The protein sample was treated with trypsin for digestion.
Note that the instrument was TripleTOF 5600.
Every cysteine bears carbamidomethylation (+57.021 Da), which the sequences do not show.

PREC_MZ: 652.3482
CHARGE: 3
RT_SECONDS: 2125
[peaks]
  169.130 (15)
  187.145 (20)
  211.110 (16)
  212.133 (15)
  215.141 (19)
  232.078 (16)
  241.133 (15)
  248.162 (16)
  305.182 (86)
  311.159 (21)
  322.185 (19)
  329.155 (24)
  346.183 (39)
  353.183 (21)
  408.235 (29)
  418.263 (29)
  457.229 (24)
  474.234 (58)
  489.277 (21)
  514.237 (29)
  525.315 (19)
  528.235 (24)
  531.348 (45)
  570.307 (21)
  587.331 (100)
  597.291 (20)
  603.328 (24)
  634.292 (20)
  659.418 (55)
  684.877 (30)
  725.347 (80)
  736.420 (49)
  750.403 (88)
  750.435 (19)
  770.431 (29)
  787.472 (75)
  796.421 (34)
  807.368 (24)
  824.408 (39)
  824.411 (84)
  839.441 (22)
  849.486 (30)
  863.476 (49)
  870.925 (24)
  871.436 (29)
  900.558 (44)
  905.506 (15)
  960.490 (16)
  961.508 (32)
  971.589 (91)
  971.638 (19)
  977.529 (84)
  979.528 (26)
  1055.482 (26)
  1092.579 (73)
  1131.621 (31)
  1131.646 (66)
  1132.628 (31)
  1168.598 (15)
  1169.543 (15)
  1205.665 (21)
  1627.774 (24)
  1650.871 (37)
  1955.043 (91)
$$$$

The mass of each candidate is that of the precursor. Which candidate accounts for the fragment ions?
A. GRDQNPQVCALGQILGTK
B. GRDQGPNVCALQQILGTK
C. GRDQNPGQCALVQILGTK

Choose B, GRDQGPNVCALQQILGTK.

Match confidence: secure, 99%
Identified fragments: [(248.162, "y(2)"), (305.182, "y(3)"), (329.155, "b(3)"), (418.263, "y(4)"), (514.237, "b(5)"), (528.235, "b(10)^2"), (531.348, "y(5)"), (659.418, "y(6)"), (725.347, "b(7)"), (770.431, "y(7)-NH3"), (787.472, "y(7)"), (807.368, "b(8)-NH3"), (824.408, "b(8)"), (871.436, "y(16)^2"), (900.558, "y(8)"), (971.589, "y(9)"), (1055.482, "b(10)"), (1131.621, "y(10)"), (1132.628, "y(10) 13C")]